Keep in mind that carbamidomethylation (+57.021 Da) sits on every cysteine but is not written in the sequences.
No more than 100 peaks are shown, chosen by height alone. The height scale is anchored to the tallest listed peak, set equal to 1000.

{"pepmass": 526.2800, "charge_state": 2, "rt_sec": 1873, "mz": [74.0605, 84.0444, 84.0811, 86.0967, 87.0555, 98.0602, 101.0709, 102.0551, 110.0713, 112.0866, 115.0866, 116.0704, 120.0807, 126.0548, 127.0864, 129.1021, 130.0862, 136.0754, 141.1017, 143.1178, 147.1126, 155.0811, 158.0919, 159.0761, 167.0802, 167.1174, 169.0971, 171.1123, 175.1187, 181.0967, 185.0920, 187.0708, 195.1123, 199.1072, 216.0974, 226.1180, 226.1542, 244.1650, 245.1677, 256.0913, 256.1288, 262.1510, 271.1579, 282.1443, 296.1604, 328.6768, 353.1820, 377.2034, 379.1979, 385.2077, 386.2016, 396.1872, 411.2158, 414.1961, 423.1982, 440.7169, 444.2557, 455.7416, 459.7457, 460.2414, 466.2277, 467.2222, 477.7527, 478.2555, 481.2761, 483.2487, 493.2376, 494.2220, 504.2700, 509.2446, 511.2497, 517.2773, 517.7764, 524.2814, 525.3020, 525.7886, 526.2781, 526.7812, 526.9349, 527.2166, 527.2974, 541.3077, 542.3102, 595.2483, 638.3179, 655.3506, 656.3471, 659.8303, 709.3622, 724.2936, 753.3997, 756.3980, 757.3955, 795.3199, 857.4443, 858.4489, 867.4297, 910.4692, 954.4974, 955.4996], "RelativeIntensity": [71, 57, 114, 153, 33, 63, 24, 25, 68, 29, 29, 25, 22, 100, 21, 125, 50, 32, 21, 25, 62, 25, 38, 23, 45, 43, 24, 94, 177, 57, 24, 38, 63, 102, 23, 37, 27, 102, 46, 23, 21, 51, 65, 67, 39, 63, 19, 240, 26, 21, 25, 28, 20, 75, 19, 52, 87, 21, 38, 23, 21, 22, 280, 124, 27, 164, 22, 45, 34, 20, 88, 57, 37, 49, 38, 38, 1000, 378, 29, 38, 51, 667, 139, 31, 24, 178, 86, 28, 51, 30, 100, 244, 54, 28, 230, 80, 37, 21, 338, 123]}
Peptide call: PPTTNPPTAR
Match probability: 99%
Mods: none
Molecular formula: C45H74N14O15
Calculated monoisotopic mass: 1050.5458 Da
Precursor mass error: -0.3 ppm
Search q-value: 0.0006
From protein: NADH dehydrogenase [ubiquinone] 1 alpha subcomplex subunit 12 (Ndufa12, Q7TMF3)
Protein positions: 97-106
Species: Mus musculus
Neutral mass: 1050.545 Da
Termini: one end was not made by the enzyme
Stretches of unproven order: P7-A9
Annotation:
m/z 74.0605: T immonium
m/z 87.0555: N immonium
m/z 112.0866: R-NH3 immonium
m/z 158.0919: y1-NH3
m/z 167.1174: a2
m/z 171.1123: internal PT-CO
m/z 175.1187: y1
m/z 181.0967: internal PT-H2O
m/z 195.1123: b2
m/z 199.1072: internal PT
m/z 216.0974: internal TN
m/z 262.1510: y5-H2O++
m/z 271.1579: y5++
m/z 296.1604: b3
m/z 379.1979: b4-H2O
m/z 414.1961: internal PTTN
m/z 444.2557: y4
m/z 477.7527: y9++
m/z 478.2555: y9++ isotope
m/z 493.2376: b5-H2O
m/z 494.2220: b5-NH3
m/z 511.2497: b5
m/z 517.2773: parent-H2O++
m/z 517.7764: parent-H2O++ isotope
m/z 524.2814: y5-NH3
m/z 526.2781: parent++
m/z 526.7812: parent++ isotope
m/z 541.3077: y5
m/z 542.3102: y5 isotope
m/z 638.3179: y6-NH3
m/z 655.3506: y6
m/z 756.3980: y7
m/z 757.3955: y7 isotope
m/z 857.4443: y8
m/z 858.4489: y8 isotope
m/z 954.4974: y9
m/z 955.4996: y9 isotope

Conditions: The analysed material came from Mus musculus. Experimental condition: genotype: wild type. Proteins were subjected to digestion with trypsin. The mass spectrometer used was Q Exactive Plus, with HCD as the fragmentation method.